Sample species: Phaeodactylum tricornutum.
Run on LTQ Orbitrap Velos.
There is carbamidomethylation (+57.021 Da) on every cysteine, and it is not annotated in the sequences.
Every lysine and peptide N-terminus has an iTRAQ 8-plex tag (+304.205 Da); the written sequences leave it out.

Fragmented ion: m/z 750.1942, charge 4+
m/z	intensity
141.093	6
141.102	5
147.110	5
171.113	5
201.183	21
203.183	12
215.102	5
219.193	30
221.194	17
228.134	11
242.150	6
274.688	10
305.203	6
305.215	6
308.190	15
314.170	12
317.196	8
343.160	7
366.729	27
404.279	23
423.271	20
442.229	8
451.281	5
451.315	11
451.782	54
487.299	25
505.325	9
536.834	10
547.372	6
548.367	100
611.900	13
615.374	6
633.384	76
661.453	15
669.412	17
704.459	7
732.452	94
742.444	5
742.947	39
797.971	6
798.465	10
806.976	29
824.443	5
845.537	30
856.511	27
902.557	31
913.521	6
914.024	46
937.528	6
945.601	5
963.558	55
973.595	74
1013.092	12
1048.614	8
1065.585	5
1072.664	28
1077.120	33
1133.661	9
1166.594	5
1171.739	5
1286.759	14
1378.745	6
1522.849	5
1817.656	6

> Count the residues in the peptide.
It has 19 residues.

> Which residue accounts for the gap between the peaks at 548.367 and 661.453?
Observed difference: 113.086. Matching residue: leucine or isoleucine (L/I). Residue mass: 113.084.

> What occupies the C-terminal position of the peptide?
K (lysine).

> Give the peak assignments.
mz,ion
451.315,y1 +K
548.367,y2 +P
274.688,y2^2
661.453,y3 +L
611.900,y5^2 +EK
669.412,y6^2 +D
742.947,y7^2 +F
806.976,y8^2 +Q
856.511,y9^2 +V
914.024,y10^2 +D
963.558,y11^2 +V
1013.092,y12^2 +V
1048.614,y13^2 +A
1077.120,y14^2 +G
1133.661,y15^2 +I
404.279,b1 +V
505.325,b2 +T
633.384,b3 +Q
732.452,b4 +V
845.537,b5 +I
902.557,b6 +G
973.595,b7 +A
1072.664,b8 +V
1171.739,b9 +V
1286.759,b10 +D
797.971,y8-18^2
798.465,y8-17^2
615.374,b3-18
704.459,a4
945.601,a7
171.113,int(IG)
215.102,int(VD)
228.134,int(QV)
242.150,int(IGA)
314.170,int(VVD)
343.160,int(DVQ)
442.229,int(VDVQ)
824.443,int(FDEK)
305.215,intact tag

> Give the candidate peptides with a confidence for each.
  VTQVIGAVVDVQFDEKLPK, almost certain

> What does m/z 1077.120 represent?
The signal at m/z 1077.120 corresponds to y14^2, namely the last 14 residues (GAVVDVQFDEKLPK), charge 2+.

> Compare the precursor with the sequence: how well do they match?
The error is -6.7 ppm, given a calculated m/z of 750.1992.

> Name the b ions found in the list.
b1, b2, b3, b4, b5, b6, b7, b8, b9 and b10.